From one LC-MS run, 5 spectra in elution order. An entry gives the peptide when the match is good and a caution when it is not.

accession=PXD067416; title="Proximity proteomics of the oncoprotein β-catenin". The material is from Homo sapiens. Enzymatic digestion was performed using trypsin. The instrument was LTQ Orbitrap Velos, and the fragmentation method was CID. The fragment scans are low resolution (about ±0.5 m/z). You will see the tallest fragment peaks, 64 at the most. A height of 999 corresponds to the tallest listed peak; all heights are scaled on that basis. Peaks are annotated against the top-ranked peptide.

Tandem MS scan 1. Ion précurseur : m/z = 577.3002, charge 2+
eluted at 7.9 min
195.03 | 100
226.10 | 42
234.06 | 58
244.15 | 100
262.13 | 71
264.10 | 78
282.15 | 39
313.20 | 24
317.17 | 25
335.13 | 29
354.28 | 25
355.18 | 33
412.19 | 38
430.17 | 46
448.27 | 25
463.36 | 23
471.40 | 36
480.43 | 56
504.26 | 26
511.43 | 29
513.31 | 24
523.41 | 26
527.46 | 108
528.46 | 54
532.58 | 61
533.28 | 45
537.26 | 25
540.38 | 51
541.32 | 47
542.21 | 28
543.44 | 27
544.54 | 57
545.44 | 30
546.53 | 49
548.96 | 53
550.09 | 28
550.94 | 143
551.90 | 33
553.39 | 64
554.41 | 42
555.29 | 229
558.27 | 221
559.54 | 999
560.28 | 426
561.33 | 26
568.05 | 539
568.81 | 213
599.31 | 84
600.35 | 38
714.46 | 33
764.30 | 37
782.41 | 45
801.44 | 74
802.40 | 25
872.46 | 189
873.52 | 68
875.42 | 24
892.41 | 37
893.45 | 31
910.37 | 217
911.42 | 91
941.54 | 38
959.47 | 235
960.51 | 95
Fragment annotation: b2 = 195.03, y2-H2O = 226.10, y2 = 244.15, b3-H2O = 264.10, b3 = 282.15, b4-H2O = 335.13, y3-NH3 = 355.18, a5 = 412.19, b6-H2O = 537.26, b6 = 555.29, precursor-H2O++ = 568.05, y5 = 599.31, y5 M+1 = 600.35, y6 = 714.46, b8-H2O = 764.30, b8 = 782.41, y7 = 801.44, y7 M+1 = 802.40, y8 = 872.46, y8 M+1 = 873.52, b9-H2O = 892.41, b9 = 910.37, b9 M+1 = 911.42, y9-H2O = 941.54, y9 = 959.47, y9 M+1 = 960.51
Best hit: GHSASDKVQPK (confidence 0.99)
Monoisotopic mass: 1152.5887 Da; Cleavages seen: 7 of 10; Neutral mass: 1152.586 Da

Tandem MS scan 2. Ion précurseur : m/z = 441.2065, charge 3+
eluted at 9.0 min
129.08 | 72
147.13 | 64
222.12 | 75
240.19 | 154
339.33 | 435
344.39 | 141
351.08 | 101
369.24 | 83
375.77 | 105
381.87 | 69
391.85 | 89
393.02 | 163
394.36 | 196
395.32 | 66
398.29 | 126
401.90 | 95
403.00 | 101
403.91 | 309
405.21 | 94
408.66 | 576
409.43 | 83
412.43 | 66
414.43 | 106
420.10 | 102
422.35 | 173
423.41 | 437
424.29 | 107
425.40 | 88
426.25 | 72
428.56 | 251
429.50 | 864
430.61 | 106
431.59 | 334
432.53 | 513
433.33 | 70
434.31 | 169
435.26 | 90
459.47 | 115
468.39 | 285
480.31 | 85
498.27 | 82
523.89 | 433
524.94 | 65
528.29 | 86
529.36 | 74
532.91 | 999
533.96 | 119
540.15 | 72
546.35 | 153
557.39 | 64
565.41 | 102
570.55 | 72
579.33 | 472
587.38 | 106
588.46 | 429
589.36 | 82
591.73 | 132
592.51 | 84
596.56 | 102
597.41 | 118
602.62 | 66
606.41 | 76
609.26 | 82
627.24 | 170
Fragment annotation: y1-H2O = 129.08, y1 = 147.13, b2-H2O = 240.19, y5++ = 339.33, b3-H2O = 369.24, y6++ = 403.91, y3 = 432.53, y7++ = 468.39, b4-H2O = 498.27, b8++ = 523.89, y4-H2O = 528.29, y8++ = 532.91, y4 = 546.35, b9-H2O++ = 579.33, b9++ = 588.46
Best hit: EKEEEMNREK (confidence 0.99)
Monoisotopic mass: 1320.5980 Da; Cleavages seen: 8 of 9; Neutral mass: 1320.598 Da

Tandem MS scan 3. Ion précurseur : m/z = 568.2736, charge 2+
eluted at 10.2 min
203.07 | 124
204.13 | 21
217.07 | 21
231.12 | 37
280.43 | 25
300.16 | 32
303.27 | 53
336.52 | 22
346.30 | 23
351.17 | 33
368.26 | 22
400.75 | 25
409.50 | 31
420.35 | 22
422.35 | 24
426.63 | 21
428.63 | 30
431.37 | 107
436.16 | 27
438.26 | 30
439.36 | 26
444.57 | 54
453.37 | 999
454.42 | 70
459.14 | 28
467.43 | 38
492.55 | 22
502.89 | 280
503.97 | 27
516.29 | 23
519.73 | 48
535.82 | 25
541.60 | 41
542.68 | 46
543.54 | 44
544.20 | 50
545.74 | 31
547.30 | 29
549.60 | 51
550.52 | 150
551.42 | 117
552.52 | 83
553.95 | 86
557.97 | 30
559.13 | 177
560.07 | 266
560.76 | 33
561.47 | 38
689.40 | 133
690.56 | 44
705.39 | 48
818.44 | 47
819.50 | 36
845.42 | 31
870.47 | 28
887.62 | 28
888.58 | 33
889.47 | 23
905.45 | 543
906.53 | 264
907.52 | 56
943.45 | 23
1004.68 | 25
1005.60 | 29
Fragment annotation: a2 = 203.07, b2 = 231.12, b3-H2O = 300.16, y2 = 303.27, y3 = 431.37, y7++ = 453.37, y8++ = 502.89, precursor-H2O++ = 559.13, y5 = 689.40, y5 M+1 = 690.56, b6 = 705.39, y6 = 818.44, y7 = 905.45, y7 M+1 = 906.53, b8-H2O = 943.45, y8 = 1004.68
Best hit: MVSEEEKQR (confidence 0.99)
Monoisotopic mass: 1134.5339 Da; Cleavages seen: 6 of 8; Neutral mass: 1134.533 Da

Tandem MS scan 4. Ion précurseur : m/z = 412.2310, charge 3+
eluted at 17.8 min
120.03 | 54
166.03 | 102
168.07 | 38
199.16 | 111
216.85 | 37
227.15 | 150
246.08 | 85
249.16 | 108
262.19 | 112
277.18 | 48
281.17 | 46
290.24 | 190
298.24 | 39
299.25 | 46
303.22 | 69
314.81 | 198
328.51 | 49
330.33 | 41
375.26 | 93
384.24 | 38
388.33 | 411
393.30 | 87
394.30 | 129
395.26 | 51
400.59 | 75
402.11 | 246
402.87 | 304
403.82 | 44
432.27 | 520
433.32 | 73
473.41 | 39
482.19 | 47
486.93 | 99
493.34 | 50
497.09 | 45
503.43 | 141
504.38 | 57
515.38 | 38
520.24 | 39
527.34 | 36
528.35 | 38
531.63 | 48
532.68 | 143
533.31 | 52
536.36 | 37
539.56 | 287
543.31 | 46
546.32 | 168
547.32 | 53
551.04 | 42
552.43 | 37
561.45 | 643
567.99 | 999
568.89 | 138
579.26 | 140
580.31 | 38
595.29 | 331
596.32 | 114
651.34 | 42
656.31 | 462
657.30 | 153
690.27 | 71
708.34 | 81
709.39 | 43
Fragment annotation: Imm-F = 120.03, b6-H2O++ = 393.30, y3 = 432.27, y3 M+1 = 433.32, y4 or b4 = 561.45
Best hit: RRTFLEAWR (confidence 0.70)
Neutral mass: 1233.671 Da

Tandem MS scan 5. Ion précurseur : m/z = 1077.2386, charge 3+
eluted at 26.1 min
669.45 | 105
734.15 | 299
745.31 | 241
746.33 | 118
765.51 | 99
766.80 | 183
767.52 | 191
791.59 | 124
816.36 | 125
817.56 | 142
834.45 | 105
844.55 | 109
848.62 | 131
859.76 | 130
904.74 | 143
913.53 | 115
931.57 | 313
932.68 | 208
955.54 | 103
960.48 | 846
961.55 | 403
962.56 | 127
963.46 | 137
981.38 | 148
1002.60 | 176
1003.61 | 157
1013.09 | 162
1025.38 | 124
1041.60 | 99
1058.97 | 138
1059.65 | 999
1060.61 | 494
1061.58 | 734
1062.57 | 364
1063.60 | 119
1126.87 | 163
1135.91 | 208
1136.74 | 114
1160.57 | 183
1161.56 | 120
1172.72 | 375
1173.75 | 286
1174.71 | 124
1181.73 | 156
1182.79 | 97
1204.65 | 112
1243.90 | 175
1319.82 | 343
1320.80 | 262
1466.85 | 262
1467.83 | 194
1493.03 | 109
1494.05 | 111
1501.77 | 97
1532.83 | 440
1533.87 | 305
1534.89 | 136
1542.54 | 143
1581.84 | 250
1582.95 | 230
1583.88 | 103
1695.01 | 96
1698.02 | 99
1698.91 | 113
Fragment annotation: b6 = 745.31, b6 M+1 = 746.33, y14++ = 766.80, y15++ = 817.56, b8 = 955.54, y9 = 960.48, y9 M+1 = 961.55, y10 = 1061.58, y10 M+1 = 1062.57, b20++ = 1135.91, y11 = 1160.57, y11 M+1 = 1161.56, b10 = 1181.73, b10 M+1 = 1182.79, b27++ = 1493.03, y14 = 1532.83, y14 M+1 = 1533.87, b28++ = 1542.54
Best hit: HIYSLMPLLLEAQSTPFQVTPSTMANIVK (confidence 0.90)
Monoisotopic mass: 3228.6927 Da; Cleavages seen: 10 of 28; Neutral mass: 3228.694 Da